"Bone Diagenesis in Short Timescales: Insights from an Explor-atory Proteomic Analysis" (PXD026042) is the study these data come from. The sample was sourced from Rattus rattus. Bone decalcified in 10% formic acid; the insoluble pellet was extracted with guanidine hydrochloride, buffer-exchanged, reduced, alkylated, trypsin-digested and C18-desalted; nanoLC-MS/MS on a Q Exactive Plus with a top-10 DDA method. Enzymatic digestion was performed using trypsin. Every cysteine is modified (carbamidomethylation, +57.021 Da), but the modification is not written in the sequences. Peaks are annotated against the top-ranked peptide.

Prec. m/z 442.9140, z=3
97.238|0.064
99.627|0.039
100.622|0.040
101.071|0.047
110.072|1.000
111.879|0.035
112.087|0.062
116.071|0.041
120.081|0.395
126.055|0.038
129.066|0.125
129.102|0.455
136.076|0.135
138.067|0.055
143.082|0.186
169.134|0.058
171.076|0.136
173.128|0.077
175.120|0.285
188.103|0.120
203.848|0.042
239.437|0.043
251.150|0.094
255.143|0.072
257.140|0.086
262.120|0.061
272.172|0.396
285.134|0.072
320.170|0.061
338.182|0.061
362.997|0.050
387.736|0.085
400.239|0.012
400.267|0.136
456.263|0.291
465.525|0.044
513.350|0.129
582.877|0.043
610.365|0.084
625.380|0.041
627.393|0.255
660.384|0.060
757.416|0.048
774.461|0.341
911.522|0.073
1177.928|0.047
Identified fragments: y1 = 175.120, y2 = 272.172, y3 = 400.267, y4 = 513.350, y5 = 627.393, y6 = 774.461, y6++ = 387.736, y7 = 911.522, y7++ = 456.263, y2-NH3 = 255.143, y5-NH3 = 610.365, a2 = 188.103, int. LH = 251.150, int. HF-CO = 257.140, int. FN = 262.120, int. HF = 285.134, int. SLH-H2O = 320.170, int. SLH = 338.182, imm. H = 110.072, imm. R-NH3 = 112.087, imm. F = 120.081
Proposed peptide: NTSLHFNLKPR [firm]
PTMs: none | Theoretical neutral mass: 1325.7204 Da | Error: -0.2 ppm | Explained intensity: 68% | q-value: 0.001 | Protein match: Aa1018 (Vtn, Q7TQ11) | Observed mass: 1325.720 Da | Peptide ends: one end was not made by the enzyme | Residues the ladder does not order: N1-L4